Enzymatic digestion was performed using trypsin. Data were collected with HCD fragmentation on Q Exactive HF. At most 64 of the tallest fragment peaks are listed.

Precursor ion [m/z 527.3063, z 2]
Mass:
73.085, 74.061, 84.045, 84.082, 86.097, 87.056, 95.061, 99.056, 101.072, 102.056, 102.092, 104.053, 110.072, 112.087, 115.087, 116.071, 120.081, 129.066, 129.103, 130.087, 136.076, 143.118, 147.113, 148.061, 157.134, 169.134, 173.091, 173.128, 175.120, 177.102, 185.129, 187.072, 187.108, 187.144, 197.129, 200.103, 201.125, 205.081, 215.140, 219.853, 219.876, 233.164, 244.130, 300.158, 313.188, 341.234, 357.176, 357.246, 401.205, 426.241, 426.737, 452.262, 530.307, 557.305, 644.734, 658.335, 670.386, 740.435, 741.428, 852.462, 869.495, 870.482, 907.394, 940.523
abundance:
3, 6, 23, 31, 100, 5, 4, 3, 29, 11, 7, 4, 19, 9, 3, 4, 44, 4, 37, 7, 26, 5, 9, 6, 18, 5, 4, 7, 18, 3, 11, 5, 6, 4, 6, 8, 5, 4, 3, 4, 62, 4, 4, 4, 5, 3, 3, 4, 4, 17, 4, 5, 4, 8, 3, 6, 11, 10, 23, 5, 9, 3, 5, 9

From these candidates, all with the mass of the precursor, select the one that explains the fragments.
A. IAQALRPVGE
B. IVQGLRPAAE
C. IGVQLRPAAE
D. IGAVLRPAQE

The answer is A, IAQALRPVGE. Count the b and y ions that match: 9 for A, 2 for B, 2 for C and 2 for D.

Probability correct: 0.99
Ions assigned: 148.06: y1, 205.08: y2, 401.21: y4, 557.31: y5, 670.39: y6, 741.43: y7, 940.52: y9, 185.13: b2, 313.19: b3, 187.07: y2-H2O, 852.46: y8-NH3, 426.24: y8-H2O^2, 426.74: y8-NH3^2, 157.13: a2, 84.05: imm(E-H2O), 86.10: imm(L/I), 101.07: imm(Q), 102.06: imm(E), 112.09: imm(R-NH3)